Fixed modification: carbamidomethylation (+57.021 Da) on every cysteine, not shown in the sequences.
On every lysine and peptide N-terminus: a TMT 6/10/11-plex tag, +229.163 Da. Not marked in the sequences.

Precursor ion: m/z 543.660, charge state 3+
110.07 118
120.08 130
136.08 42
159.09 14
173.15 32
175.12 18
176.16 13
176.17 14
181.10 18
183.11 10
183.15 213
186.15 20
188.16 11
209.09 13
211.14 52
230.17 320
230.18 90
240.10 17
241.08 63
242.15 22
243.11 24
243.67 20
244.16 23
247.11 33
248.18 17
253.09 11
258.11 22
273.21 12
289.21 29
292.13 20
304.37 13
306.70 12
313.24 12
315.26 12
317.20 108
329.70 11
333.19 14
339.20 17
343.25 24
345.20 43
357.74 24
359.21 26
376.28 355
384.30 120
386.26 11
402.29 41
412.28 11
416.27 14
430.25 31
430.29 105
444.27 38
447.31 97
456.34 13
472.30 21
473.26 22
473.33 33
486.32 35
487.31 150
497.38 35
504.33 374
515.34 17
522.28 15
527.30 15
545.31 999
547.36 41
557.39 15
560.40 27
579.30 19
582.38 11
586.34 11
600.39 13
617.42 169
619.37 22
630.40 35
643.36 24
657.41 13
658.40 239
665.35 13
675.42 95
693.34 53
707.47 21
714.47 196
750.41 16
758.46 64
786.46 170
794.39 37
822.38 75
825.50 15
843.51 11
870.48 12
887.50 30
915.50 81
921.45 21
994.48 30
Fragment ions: y1 +K = 376.28, y2 +Q = 504.33, y3 +L = 617.42, y4 +P = 714.47, y4²⁺ = 357.74, y5 +E = 843.51, b1 +S = 317.20, b2 +I = 430.29, b3 +D = 545.31, b4 +L = 658.40, b5 +Q = 786.46, b6 +E = 915.50, y2-H2O = 486.32, y2-NH3 = 487.31, y2-NH3²⁺ = 244.16, y3-NH3 = 600.39, y5-H2O = 825.50, b2-H2O = 412.28, b3-H2O = 527.30, a1 = 289.21, a2 = 402.29, a4 = 630.40, a5 = 758.46, a6 = 887.50, internal-PL-CO = 183.15, internal-PL = 211.14, internal-QE-H2O = 240.10, internal-LQ = 242.15, internal-QE = 258.11, internal-PLQ = 339.20, tag ion = 230.17
Candidate: SIDLQEPLQK [confident, 99%]
Mods: only the fixed ones
Chemical formula: C67[13C]8H127N15[15N]2O22
Monoisotopic mass: 1627.9551 Da
Intensity explained: 67%
Bond coverage: 9 of 9
Observed mass: 1627.958 Da

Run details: The analysed material came from Homo sapiens. Sample details: run type: fraction series; material: cells; fraction: 4. Digest: trypsin. Spectra were acquired by HCD fragmentation; the instrument was Q Exactive HF.